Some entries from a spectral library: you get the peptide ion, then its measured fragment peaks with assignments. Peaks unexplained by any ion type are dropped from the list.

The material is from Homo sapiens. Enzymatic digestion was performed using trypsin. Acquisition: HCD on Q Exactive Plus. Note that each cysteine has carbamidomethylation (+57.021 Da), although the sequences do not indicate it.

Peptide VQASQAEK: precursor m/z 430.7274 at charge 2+
	mz: 129.102, int: 8 [y1-H2O]
	mz: 147.113, int: 6 [y1]
	mz: 200.140, int: 4 [a2]
	mz: 211.107, int: 13 [b2-NH3]
	mz: 228.134, int: 28 [b2]
	mz: 258.145, int: 6 [y2-H2O]
	mz: 276.154, int: 7 [y2]
	mz: 287.135, int: 8 [QAS internal]
	mz: 299.172, int: 2 [b3]
	mz: 347.193, int: 13 [y3]
	mz: 358.169, int: 5 [ASQA internal]
	mz: 372.185, int: 17 [y7-H2O^2]
	mz: 381.195, int: 4 [y7^2]
	mz: 562.284, int: 14 [y5]
	mz: 633.320, int: 100 [y6]
	mz: 743.374, int: 3 [y7-H2O]
	mz: 744.354, int: 34 [y7-NH3]
	mz: 761.379, int: 16 [y7]
Estimated confidence: very high, 99%